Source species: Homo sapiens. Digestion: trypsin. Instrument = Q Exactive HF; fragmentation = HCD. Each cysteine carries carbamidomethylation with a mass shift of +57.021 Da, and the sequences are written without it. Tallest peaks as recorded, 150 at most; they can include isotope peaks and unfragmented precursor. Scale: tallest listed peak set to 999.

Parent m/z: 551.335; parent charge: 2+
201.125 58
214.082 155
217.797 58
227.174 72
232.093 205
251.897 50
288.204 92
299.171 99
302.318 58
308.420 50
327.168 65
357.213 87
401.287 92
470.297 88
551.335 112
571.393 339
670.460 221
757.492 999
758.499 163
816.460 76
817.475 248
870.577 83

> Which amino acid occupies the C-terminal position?
Residue: arginine (R).

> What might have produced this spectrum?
{"SGSISVK[Acetyl]IIR": "secure, 99%"}

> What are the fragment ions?
int SI = 201.13, b3-H2O = 214.08, int II = 227.17, b3 = 232.09, y2 = 288.20, b4-H2O = 327.17, int SVK[Acetyl] = 357.21, y3 = 401.29, int ISVK[Acetyl] = 470.30, parent++ = 551.34, y4 = 571.39, y5 = 670.46, y6 = 757.49, y6 M+1 = 758.50, y7 = 870.58

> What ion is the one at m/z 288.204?
Ion: y2. m/z: 288.204. Corresponds to the last 2 residues (IR), charge 1+.

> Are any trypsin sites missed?
There are none.